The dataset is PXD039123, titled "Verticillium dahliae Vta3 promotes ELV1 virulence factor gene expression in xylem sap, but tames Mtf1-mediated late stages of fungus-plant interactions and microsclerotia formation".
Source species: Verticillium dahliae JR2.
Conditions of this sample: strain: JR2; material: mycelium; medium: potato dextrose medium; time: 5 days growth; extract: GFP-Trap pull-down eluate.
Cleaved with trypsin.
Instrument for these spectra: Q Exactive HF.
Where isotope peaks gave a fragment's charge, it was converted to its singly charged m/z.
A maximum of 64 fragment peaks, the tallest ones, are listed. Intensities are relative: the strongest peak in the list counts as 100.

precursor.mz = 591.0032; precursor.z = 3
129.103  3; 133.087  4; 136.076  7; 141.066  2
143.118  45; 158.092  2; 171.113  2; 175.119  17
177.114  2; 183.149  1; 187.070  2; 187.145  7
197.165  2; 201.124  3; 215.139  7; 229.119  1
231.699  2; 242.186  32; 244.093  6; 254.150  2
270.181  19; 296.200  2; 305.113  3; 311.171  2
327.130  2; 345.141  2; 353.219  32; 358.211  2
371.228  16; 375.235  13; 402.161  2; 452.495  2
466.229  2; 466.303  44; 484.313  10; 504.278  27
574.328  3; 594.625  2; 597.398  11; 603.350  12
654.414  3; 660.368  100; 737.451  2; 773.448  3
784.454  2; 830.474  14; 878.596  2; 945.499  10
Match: [+57.0215]-IVTIIGTADGLGVESLR
ID confidence: very likely, 90%
Not ruled out: n/a
Modifications: carbamidomethylation on the N-terminus; Calculated monoisotopic mass: 1769.9887 Da; Precursor error: -0.5 ppm; Bond coverage: 14 of 16; Order not shown by the fragments: T7-A8, S15-L16
Peaks accounted for: 660.368 is y6; 143.118 is a1; 466.303 is b4-H2O; 353.219 is b3-H2O; 242.186 is a2; 504.278 is y4; 270.181 is b2; 175.119 is y1; 371.228 is b3; 830.474 is y8; 375.235 is y3; 603.350 is y5; 597.398 is b5; 484.313 is b4; 945.499 is y9; 215.139 is int. TI; 187.145 is int. TI-CO; 244.093 is int. ADG; 201.124 is int. VT; 773.448 is y7; 654.414 is b6; 358.211 is y3-NH3; 171.113 is b1; 345.141 is int. GTAD; 158.092 is y1-NH3; 737.451 is b7-H2O; 187.070 is int. AD; 229.119 is int. VE